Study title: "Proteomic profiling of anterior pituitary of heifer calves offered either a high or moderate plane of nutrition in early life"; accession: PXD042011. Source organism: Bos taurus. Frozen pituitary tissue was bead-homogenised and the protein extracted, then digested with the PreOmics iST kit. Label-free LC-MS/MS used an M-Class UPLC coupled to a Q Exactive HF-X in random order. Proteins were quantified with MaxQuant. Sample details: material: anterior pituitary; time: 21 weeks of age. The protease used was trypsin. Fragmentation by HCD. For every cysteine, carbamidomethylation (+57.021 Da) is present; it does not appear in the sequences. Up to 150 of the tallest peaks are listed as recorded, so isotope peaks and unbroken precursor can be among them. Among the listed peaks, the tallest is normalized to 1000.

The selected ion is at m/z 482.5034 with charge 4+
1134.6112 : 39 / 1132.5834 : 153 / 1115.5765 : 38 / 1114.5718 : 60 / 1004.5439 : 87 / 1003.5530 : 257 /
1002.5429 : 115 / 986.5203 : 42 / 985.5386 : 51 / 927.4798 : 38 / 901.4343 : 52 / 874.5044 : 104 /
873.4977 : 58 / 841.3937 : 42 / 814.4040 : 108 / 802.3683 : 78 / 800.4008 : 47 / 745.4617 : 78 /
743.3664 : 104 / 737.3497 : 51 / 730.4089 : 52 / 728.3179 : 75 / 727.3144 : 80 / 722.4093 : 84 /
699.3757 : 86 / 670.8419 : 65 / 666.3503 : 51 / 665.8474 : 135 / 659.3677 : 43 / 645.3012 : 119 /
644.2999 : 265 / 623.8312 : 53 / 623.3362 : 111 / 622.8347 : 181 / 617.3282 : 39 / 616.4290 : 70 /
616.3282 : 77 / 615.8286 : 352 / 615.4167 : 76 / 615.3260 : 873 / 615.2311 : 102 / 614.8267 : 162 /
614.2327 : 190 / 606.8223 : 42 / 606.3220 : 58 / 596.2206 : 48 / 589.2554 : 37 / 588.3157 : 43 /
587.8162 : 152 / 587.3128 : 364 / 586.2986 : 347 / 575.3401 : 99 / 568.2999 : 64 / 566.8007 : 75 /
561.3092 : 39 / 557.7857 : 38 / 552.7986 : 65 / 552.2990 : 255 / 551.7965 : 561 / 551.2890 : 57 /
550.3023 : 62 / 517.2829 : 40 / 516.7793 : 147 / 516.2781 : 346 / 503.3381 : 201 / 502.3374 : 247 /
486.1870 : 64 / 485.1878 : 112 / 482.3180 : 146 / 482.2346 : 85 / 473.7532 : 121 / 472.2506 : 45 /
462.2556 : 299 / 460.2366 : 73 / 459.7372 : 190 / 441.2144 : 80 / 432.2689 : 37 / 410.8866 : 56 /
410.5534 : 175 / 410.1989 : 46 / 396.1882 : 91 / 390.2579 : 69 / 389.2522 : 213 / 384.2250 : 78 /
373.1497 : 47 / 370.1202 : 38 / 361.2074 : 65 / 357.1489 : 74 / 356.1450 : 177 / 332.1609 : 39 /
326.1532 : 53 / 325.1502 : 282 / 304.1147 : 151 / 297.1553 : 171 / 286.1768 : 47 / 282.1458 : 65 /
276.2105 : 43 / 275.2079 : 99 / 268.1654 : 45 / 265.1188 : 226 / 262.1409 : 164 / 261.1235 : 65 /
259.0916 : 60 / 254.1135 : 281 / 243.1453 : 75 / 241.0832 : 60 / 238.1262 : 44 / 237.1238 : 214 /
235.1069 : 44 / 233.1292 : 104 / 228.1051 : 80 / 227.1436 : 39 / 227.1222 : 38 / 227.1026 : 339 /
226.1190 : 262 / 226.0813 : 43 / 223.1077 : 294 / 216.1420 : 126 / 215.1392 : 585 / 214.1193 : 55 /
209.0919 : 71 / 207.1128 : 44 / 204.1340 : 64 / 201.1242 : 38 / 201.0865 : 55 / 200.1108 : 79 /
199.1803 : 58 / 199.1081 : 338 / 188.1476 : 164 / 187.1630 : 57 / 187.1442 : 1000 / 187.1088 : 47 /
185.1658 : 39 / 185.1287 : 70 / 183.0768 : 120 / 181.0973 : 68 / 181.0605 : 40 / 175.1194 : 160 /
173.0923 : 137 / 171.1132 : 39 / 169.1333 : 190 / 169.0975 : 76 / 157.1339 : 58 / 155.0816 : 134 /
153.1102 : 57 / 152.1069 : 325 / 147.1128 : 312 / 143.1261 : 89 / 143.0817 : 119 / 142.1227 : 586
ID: GTKPPSPYATLAVGDTSHK (strong)
Elemental formula: C85H135N23O28; Calculated monoisotopic mass: 1925.9847 Da; Explained intensity: 6%; Cleavages seen: 7 of 18; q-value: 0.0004; Protein match: Extended synaptotagmin-1 (ESYT1, A0AAF6DMB5); Position in protein: 828-846; Residues whose order the peaks leave open: G1-P4, P5-T10, G14-D15, T16-H18
Assignments:
147.11: y1 +K
472.25: y4 +TSH
644.30: y6 +GD
743.37: y7 +V
814.40: y8 +A
927.48: y9 +L
384.23: b4
550.30: b6-H2O
645.30: y6 M+1
Looks chimeric with: LTPEEEEILNKK (3+), giving b2 215.14, y2 275.21, y3 389.25, y4 502.34, y5 615.42, y7 873.50, y8 1002.54